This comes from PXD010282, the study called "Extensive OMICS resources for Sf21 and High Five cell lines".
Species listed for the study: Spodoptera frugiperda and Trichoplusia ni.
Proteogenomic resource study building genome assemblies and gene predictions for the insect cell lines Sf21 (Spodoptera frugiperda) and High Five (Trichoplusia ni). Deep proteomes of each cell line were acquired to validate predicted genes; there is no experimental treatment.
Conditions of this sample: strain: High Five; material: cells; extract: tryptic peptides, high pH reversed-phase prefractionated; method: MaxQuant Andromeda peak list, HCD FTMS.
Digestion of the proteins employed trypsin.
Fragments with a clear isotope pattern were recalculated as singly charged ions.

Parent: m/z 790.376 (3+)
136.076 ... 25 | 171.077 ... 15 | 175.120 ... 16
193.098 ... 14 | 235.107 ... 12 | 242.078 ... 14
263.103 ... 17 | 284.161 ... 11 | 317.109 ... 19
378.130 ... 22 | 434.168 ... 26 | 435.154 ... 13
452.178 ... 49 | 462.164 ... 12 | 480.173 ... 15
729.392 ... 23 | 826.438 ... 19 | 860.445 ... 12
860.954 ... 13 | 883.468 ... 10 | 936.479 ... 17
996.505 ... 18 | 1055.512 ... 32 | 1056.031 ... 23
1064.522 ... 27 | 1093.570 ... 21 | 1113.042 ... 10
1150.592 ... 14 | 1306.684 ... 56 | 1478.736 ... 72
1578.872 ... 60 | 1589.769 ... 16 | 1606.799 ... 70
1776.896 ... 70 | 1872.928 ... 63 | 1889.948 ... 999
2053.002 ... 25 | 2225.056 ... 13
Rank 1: GSDGYP[+15.9949]GLQGDRGPP[+15.9949]GPPGLTGER
Confidence in the match: 90%
Intensity explained: 89%; Protein match: Collagen alpha-1(IV) chain (LOC113501210, A0A7E5WBL6); Location: 639-662; Species: Trichoplusia ni; Precursor neutral mass: 2368.106 Da
Ions assigned:
mz,ion
136.076,imm Y
171.077,internal P[+15.9949]G
175.120,y1
242.078,b3-18
284.161,internal P[+15.9949]GL
317.109,b4
452.178,a5
462.164,b5-18
480.173,b5
729.392,y7
826.438,y8
860.445,y17^2
860.954,y17^2 isotope
883.468,y9
936.479,y19-18^2
996.505,y10
1055.512,y21^2
1093.570,y11
1113.042,y22^2
1150.592,y12
1306.684,y13
1478.736,y15
1589.769,y16-17
1606.799,y16
1776.896,y18
1872.928,y19-17
1889.948,y19
2053.002,y20
2225.056,y22